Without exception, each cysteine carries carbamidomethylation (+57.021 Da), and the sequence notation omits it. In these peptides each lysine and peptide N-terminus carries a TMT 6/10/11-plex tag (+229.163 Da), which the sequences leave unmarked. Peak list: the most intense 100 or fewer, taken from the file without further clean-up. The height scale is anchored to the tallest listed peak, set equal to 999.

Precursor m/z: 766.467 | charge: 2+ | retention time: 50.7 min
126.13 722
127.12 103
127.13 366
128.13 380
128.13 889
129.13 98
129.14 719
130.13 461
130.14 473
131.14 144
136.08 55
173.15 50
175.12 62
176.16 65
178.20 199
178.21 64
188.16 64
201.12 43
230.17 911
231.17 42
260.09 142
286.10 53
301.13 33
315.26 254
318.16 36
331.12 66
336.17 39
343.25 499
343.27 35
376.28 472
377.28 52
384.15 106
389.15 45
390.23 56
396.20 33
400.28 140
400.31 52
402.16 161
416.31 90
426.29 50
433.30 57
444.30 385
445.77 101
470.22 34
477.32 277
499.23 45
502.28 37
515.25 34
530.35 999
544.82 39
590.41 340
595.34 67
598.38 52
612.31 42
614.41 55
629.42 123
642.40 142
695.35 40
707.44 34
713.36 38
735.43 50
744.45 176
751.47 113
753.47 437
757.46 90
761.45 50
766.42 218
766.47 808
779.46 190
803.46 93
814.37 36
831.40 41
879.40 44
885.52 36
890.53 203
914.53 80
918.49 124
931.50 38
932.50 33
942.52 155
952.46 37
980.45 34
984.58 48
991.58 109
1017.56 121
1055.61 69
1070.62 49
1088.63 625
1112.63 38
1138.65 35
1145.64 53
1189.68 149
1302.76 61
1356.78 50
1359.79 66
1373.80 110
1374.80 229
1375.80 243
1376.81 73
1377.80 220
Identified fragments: 376.28 = y1 +K | 477.32 = y2 +T | 590.41 = y3 +L | 753.47 = y4 +Y | 890.53 = y5 +H | 445.77 = y5²⁺ | 991.58 = y6 +T | 1088.63 = y7 +P | 544.82 = y7²⁺ | 1189.68 = y8 +T | 595.34 = y8²⁺ | 343.25 = b1 +L | 444.30 = b2 +T | 642.40 = b4 +PT | 779.46 = b5 +H | 390.23 = b5²⁺ | 942.52 = b6 +Y | 1055.61 = b7 +L | 1070.62 = y7-H2O | 426.29 = b2-H2O | 761.45 = b5-H2O | 1138.65 = b8-H2O | 315.26 = a1 | 416.31 = a2 | 614.41 = a4 | 751.47 = a5 | 914.53 = a6 | 757.46 = prec-H2O²⁺ | 766.47 = prec²⁺ | 301.13 = internal-HY | 318.16 = internal-PTH-H2O | 336.17 = internal-PTH | 499.23 = internal-PTHY | 612.31 = internal-PTHYL | 713.36 = internal-PTHYLT | 136.08 = imm(Y) | 230.17 = cleaved tag | 126.13 = tag reporter | 127.12 = tag reporter | 127.13 = tag reporter | 128.13 = tag reporter | 128.13 = tag reporter | 129.13 = tag reporter | 129.14 = tag reporter | 130.13 = tag reporter | 130.14 = tag reporter | 131.14 = tag reporter | 231.17 = cleaved tag M+1 | 377.28 = y1 M+1
Proposed peptides:
* LTPTHYLTK (almost certain, 99%)
PTMs: only the fixed ones
Chemical formula: C66[13C]8H120N14[15N]2O18
Explained intensity: 70%
Bond coverage: 8 of 8
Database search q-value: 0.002
Protein: Dolichyl-diphosphooligosaccharide--protein glycosyltransferase subunit 2 (Rpn2, Q9DBG6)
Location: 23-31
Precursor neutral mass: 1530.919 Da
Cleavage: one end was not made by the enzyme
Residues the ladder does not order: none

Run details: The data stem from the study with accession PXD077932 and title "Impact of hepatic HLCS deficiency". The material is from Mus musculus. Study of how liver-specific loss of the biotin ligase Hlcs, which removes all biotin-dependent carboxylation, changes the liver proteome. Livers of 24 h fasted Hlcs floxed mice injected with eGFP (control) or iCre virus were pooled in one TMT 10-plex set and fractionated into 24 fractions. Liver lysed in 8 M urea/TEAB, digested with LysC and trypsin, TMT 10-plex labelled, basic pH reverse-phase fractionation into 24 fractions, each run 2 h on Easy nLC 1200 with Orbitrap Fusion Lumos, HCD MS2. Sample conditions: run type: fraction series; material: liver; genotype: Hlcs floxed; time: 24 h fasted; tmt mix: eGFP-injected control and iCre-injected Hlcs liver knockout; fraction: 12. The enzyme used for digestion was trypsin. Mass spectrometer: Orbitrap Fusion Lumos. Fragmentation method: HCD.